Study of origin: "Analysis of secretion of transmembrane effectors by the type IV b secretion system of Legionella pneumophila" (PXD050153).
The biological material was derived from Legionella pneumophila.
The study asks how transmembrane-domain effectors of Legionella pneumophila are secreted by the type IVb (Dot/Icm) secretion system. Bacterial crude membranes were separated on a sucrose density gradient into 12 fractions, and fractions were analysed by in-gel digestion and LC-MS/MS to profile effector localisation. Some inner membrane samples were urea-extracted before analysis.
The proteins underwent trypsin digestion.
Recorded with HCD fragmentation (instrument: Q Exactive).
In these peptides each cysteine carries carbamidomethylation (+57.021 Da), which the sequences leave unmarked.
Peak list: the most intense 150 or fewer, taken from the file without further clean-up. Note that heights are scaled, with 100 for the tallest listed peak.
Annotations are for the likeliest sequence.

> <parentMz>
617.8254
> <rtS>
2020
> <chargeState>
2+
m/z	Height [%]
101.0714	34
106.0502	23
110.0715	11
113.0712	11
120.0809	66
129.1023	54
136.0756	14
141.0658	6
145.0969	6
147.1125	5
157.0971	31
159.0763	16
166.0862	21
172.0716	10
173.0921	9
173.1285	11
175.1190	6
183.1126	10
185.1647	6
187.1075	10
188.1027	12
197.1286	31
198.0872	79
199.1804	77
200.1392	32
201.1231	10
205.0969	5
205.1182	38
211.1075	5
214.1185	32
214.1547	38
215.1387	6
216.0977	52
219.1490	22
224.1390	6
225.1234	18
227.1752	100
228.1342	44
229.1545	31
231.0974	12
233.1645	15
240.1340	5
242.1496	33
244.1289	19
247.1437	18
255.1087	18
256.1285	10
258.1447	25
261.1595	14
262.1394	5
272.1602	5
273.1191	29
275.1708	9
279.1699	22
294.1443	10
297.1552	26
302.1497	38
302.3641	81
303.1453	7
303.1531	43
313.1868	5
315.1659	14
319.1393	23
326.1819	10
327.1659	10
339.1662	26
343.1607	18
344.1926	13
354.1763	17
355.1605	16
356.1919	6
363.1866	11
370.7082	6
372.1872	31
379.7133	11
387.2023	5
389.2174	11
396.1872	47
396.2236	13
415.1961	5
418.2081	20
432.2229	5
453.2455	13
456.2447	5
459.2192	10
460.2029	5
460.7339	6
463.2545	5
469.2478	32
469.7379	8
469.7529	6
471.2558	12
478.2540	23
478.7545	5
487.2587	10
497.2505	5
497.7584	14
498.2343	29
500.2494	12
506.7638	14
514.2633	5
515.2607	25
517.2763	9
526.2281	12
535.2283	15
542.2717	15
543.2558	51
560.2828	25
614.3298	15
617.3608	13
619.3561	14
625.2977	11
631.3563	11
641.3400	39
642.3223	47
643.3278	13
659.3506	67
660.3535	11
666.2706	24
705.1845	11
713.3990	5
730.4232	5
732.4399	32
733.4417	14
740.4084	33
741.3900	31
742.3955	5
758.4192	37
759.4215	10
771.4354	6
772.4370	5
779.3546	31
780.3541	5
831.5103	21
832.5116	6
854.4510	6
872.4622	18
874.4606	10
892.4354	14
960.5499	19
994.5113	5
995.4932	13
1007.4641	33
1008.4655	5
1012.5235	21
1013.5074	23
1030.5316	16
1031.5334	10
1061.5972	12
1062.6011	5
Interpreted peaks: 659.3506 (b6+), 120.0809 (imm(F)), 543.2558 (b5-NH3+), 396.1872 (b4-NH3+), 642.3223 (b6-NH3+), 641.3400 (b6-H2O+), 205.1182 (y2+), 214.1547 (a2+), 758.4192 (b7+), 101.0714 (a1+), 740.4084 (b7-H2O+), 242.1496 (b2+), 741.3900 (b7-NH3+), 372.1872 (internal VNTG), 273.1191 (internal NTG), 297.1552 (internal VNT-H2O), 339.1662 (b3-NH3+), 258.1447 (internal TGV), 560.2828 (b5+), 106.0502 (y1+), 1013.5074 (b10-NH3+), 319.1393 (internal NGF), 1012.5235 (b10-H2O+), 418.2081 (internal NGFV), 244.1289 (y3-H2O+), 255.1087 (internal NTG-H2O), 225.1234 (b2-NH3+), 872.4622 (b8+), 1030.5316 (b10+), 542.2717 (b5-H2O+), 315.1659 (internal VNT), 643.3278 (b6-NH3+ isotope), 363.1866 (y4+), 631.3563 (a6+), 660.3535 (b6+ isotope), 459.2192 (y5-H2O+), 759.4215 (b7+ isotope), 187.1075 (y2-H2O+), 1031.5334 (b10+ isotope), 224.1390 (b2-H2O+), 356.1919 (b3+), 854.4510 (b8-H2O+), 742.3955 (b7-NH3+ isotope), 460.2029 (y5-NH3+), 313.1868 (internal VVN), 432.2229 (internal LNGF), 240.1340 (internal TGV-H2O), 262.1394 (y3+), 730.4232 (a7+)
Call: QLNGFVVNTGVS, probability 99%
Modified residues: none; Formula: C54H87N15O18; Calculated monoisotopic mass: 1233.6354 Da; Explained intensity: 38%; Observed mass: 1233.636 Da; Peptide ends: one end was not made by the enzyme; Residues whose order the peaks leave open: Q1-L2, G4-F5